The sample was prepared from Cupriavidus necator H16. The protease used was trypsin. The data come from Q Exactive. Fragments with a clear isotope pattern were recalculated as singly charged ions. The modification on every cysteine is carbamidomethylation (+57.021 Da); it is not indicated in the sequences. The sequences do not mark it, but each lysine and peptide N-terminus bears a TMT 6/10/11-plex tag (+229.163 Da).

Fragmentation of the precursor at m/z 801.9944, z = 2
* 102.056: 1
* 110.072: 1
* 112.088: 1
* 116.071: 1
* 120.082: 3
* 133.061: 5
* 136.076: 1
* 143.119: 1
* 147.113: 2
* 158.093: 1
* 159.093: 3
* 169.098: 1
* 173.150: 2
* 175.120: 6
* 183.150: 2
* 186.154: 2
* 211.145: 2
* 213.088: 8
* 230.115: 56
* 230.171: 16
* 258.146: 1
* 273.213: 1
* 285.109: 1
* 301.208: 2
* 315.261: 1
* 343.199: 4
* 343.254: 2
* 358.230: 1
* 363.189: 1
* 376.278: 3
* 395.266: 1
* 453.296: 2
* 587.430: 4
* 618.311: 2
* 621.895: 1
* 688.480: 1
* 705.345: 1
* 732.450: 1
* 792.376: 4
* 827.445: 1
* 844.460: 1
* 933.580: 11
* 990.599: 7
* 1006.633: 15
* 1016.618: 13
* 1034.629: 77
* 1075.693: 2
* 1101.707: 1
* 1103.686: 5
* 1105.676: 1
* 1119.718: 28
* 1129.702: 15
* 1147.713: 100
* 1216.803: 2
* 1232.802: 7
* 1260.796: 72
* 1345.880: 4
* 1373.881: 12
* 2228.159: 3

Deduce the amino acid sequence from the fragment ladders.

Precursor record: m/z 801.9944 | charge 2+ | neutral mass 1601.974 Da.

y series read C-terminus first; origin at water plus a proton (19.018):
y1 133.061: +114.043 = N
y2 230.115: +97.054 = P
y3 343.199: +113.084 = L/I
From the last y ion up to MH+: 1259.78 = a gap of unknown composition

Reading from the N-terminal end, the b series starts at a proton (1.007):
b1 587.430: +586.423 = K(+229.16) with the terminal +229.16
b2 688.480: +101.050 = T
b? 933.580: +245.100 = tentatively M + N, order unknown
b? 1034.629: +101.049 = T
b? 1147.713: +113.084 = L/I
b? 1260.796: +113.083 = L/I
b? 1373.881: +113.085 = L/I
Delta mass, final b ion to full peptide (MH+ minus water): 211.09 = tentatively N + P, order unknown

The steps fix KT(245.100 Da)TLLLPN, where a mass stands for residues that they leave open. Mass does not tell L from I, so L stands for either.

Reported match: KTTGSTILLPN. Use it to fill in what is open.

245.100: TGS, 245.101 by calculation
The peptide's calculated mass is 1601.976 Da.

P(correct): 0.99
Explained peaks:
m/z 133.061: y1
m/z 230.115: y2
m/z 343.199: y3
m/z 587.430: b1
m/z 688.480: b2
m/z 933.580: b5
m/z 1034.629: b6
m/z 1147.713: b7
m/z 1260.796: b8
m/z 1373.881: b9
m/z 213.088: y2-NH3
m/z 1016.618: b6-H2O
m/z 1129.702: b7-H2O
m/z 621.895: b8-H2O²⁺
m/z 1006.633: a6
m/z 1119.718: a7
m/z 1232.802: a8
m/z 1345.880: a9
m/z 183.150: int LP-CO
m/z 211.145: int LP
m/z 230.171: intact tag